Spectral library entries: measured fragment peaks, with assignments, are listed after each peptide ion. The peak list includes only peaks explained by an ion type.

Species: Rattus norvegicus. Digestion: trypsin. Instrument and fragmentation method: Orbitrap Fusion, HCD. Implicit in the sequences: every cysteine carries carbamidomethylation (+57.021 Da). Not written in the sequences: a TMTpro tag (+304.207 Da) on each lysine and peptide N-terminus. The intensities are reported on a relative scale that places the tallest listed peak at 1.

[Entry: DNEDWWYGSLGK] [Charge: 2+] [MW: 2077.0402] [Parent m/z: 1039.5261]
 m/z (Th)        RA annotation
  778.353      1.00       b4+
  765.479      0.57       y5+
  508.341      0.56       y2+
  305.214      0.55 intact tag
  420.241      0.55       b1+
  451.320      0.38       y1+
  928.542      0.35       y6+
  964.432      0.32       b5+
  663.326      0.23       b3+
  621.426      0.21       y3+
  936.437      0.15       a5+
 1123.520      0.14 a6+ isotope
  159.092      0.14 W immonium
  534.284      0.13       b2+
  708.457      0.13       y4+
 1122.516      0.12       a6+
  635.332      0.12       a3+
 1114.623      0.11       y7+
 1150.512      0.10       b6+
  456.257      0.08  y6-NH3++
 1301.705      0.08 y8+ isotope
  761.325      0.06   b4-NH3+
  760.343      0.06   b4-H2O+
 1300.697      0.05       y8+
  136.076      0.05 Y immonium
 1313.576      0.04       b7+
 1370.590      0.04       b8+
Conf.: 0.99

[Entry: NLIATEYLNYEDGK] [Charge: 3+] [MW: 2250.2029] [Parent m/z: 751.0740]
 m/z (Th)        RA annotation
  136.076      1.00 Y immonium
  532.341      0.93       b2+
  645.426      0.75       b3+
  946.553      0.55       b6+
  508.341      0.53       y2+
  716.463      0.53       b4+
  623.368      0.50       y3+
  451.320      0.29       y1+
  419.258      0.29       b1+
  799.500      0.20   b5-H2O+
  305.214      0.20 intact tag
  817.511      0.18       b5+
 1109.616      0.15       b7+
  250.119      0.15 internal NY-CO
  249.160      0.13 internal YL-CO
  915.475      0.13       y5+
  231.098      0.12 internal TE
  928.543      0.11   b6-H2O+
  265.118      0.11 internal EY-CO
  504.347      0.09       a2+
  734.400      0.09   y4-H2O+
 1029.518      0.08       y6+
  228.134      0.08 internal LN
  213.087      0.08 internal TE-H2O
  284.124      0.08 internal ATE-H2O
  293.113      0.06 internal EY
  391.198      0.06 internal YLN
  278.114      0.06 internal NY
  617.431      0.05       a3+
  277.155      0.05 internal YL
  605.358      0.05   y3-H2O+
 1012.490      0.04   y6-NH3+
  918.558      0.04       a6+
 1081.622      0.04       a7+
  394.161      0.03 internal TEY
  302.135      0.03 internal ATE
  407.157      0.02 internal NYE
  200.139      0.02 internal LN-CO
 1142.601      0.02       y7+
Conf.: 0.99

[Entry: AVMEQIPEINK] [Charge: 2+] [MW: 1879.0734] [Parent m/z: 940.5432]
 m/z (Th)        RA annotation
  904.542      1.00       y5+
  863.461      0.74       b5+
  376.252      0.52       b1+
  451.320      0.43       y1+
  976.545      0.42       b6+
  475.320      0.42       b2+
  735.403      0.33       b4+
  305.214      0.32 intact tag
  606.360      0.25       b3+
  565.363      0.24       y2+
  348.257      0.18       a1+
  678.447      0.15       y3+
  835.466      0.12       a5+
  447.325      0.08       a2+
 1017.627      0.08       y6+
  948.552      0.07       a6+
  227.103      0.06 internal PE
  389.149      0.05 internal MEQ
  887.516      0.05   y5-NH3+
  578.365      0.04       a3+
 1202.640      0.04       b8+
  886.534      0.04   y5-H2O+
  199.108      0.03 internal PE-CO
  707.409      0.03       a4+
 1315.725      0.03       b9+
 1145.687      0.03       y7+
  258.108      0.03 internal EQ
  488.217      0.03 internal VMEQ
  340.186      0.02 internal IPE
  502.231      0.02 internal MEQI
  548.337      0.02   y2-NH3+
  231.116      0.02 internal VM
  454.229      0.02 internal PEIN
  261.090      0.02 internal ME
Conf.: 0.99

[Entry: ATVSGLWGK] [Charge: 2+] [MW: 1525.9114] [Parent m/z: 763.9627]
 m/z (Th)        RA annotation
  508.341      1.00       y2+
  376.251      0.84       b1+
  694.420      0.78       y3+
  833.505      0.72       b6+
  477.299      0.68       b2+
  720.421      0.62       b5+
  576.367      0.49       b3+
  305.214      0.44 intact tag
  951.557      0.42       y6+
  451.320      0.42       y1+
  663.399      0.32       b4+
  805.510      0.27       a6+
  348.256      0.27       a1+
  864.526      0.25       y5+
 1151.674      0.22       y8+
 1019.584      0.20       b7+
  548.372      0.20       a3+
 1050.626      0.14       y7+
 1076.606      0.14       b8+
  807.504      0.14       y4+
  558.357      0.13   b3-H2O+
  991.589      0.12       a7+
  159.092      0.11 W immonium
  702.410      0.10   b5-H2O+
  449.304      0.08       a2+
  459.288      0.08   b2-H2O+
  754.957      0.06 precursor-H2O++
  635.404      0.05       a4+
  645.388      0.04   b4-H2O+
  692.425      0.03       a5+
  173.128      0.03 internal TV-CO
  677.393      0.03   y3-NH3+
  444.224      0.02 internal SGLW
  815.494      0.02   b6-H2O+
 1133.665      0.02   y8-H2O+
  345.177      0.02 internal TVSG
  201.123      0.02 internal TV
Conf.: 0.99

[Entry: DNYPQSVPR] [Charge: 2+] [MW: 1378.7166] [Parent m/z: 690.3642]
 m/z (Th)        RA annotation
  960.489      1.00       y8+
  697.348      0.64       b3+
  255.145      0.43   y2-NH3+
  272.172      0.42       y2+
  683.383      0.34       y6+
  392.247      0.33       a1+
  420.241      0.26       b1+
  226.119      0.24 internal PQ
  295.140      0.24 internal PQS-H2O
  534.284      0.24       b2+
  669.353      0.22       a3+
  313.151      0.20 internal PQS
  175.119      0.17       y1+
  846.447      0.15       y7+
  412.219      0.14 internal PQSV
  305.214      0.11 intact tag
  371.240      0.10       y3+
  991.480      0.10   b6-H2O+
  458.272      0.10       y4+
  943.464      0.09   y8-NH3+
 1009.491      0.09       b6+
  666.357      0.07   y6-NH3+
  922.459      0.06       b5+
  158.092      0.06   y1-NH3+
  681.853      0.04 precursor-NH3++
  354.213      0.03   y3-NH3+
 1108.560      0.03       b7+
 1090.549      0.03   b7-H2O+
  278.114      0.03 internal NY
  586.331      0.03       y5+
  681.360      0.03 precursor-H2O++
  198.124      0.02 internal PQ-CO
  250.119      0.02 internal NY-CO
  506.288      0.02       a2+
  285.156      0.02  y5-NH3++
  254.161      0.02   y2-H2O+
Conf.: 0.99